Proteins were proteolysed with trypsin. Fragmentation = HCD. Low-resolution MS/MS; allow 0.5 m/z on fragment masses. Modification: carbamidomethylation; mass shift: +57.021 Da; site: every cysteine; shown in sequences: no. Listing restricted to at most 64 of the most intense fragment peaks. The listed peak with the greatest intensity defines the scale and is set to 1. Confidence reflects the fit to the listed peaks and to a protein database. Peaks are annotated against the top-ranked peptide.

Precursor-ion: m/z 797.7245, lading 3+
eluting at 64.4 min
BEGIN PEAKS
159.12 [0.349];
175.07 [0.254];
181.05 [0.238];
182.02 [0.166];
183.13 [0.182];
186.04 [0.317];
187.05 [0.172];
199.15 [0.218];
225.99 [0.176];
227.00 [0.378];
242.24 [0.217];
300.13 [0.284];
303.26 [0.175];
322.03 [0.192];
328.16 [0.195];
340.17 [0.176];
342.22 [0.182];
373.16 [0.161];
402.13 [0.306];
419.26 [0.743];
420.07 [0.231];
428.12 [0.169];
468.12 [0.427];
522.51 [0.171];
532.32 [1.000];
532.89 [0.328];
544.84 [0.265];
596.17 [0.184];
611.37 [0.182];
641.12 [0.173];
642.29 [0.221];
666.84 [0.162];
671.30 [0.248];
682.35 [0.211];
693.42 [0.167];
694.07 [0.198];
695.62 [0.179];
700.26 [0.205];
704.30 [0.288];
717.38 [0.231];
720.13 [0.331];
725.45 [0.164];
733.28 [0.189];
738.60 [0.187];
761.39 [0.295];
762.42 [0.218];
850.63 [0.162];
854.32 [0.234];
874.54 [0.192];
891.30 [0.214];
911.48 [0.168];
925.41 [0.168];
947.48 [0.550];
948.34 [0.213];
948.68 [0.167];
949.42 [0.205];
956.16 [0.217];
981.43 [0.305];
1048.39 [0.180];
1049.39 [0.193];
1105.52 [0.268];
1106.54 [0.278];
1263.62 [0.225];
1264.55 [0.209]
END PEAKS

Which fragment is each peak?
* 175.07 = y1 +R
* 419.26 = y3 +PF
* 532.32 = y4 +I
* 704.30 = y6 +GD
* 761.39 = y7 +G
* 947.48 = y9 +GE
* 1048.39 = y10 +T
* 1105.52 = y11 +G
* 1263.62 = y13 +GT
* 186.04 = b2 +GK
* 300.13 = b3 +N
* 199.15 = b4++ +P
* 981.43 = b9
* 611.37 = a6
* 420.07 = y3 isotope
* 948.34 = y9 isotope
* 1264.55 = y13 isotope

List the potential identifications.
GKNPELQVDFGTGTGEGGDIPFR, 0.99

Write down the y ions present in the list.
y1, y3, y4, y6, y7, y9, y10, y11 and y13.

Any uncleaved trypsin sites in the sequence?
Missed sites: 1, after K2.

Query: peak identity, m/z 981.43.
The signal at m/z 981.43 is annotated b9: the first 9 residues (GKNPELQVD), charge 1+.

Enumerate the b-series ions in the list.
b2, b3, b4 and b9.